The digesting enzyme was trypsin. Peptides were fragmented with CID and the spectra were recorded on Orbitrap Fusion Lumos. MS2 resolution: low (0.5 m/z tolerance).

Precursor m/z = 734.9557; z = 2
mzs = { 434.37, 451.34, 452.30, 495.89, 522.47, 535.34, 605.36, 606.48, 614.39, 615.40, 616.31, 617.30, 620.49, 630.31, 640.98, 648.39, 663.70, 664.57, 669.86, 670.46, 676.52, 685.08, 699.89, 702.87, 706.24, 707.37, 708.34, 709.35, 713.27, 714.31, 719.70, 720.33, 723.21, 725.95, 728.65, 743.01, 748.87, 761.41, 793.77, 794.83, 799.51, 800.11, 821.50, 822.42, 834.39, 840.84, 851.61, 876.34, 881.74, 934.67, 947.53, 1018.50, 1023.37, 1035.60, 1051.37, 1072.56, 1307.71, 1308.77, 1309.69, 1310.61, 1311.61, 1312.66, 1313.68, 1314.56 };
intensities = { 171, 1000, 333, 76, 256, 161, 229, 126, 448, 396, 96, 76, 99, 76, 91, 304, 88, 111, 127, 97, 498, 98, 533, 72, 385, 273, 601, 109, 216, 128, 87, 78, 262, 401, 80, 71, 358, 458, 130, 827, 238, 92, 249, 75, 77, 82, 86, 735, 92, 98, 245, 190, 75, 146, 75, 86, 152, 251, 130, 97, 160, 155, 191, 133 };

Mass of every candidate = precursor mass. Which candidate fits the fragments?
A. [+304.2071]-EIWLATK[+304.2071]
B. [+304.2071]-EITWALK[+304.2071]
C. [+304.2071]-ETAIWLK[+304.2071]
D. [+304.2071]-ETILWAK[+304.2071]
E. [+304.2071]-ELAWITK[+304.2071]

Best fit: D
A count of matched b and y ions gives 4 for A, 7 for B, 8 for C, 12 for D and 5 for E.

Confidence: 0.99
Ion assignments: 451.34 is y1, 708.34 is y3, 761.41 is b4, 725.95 is p-H2O²⁺, 452.30 is y1 M+1, 648.39 is b3, 522.47 is y2, 821.50 is y4, 947.53 is b5, 1018.50 is b6, 434.37 is b1 or y1-NH3, 535.34 is b2, 1035.60 is y6, 709.35 is y3 M+1, 620.49 is a3, 934.67 is y5, 630.31 is b3-H2O, 822.42 is y4 M+1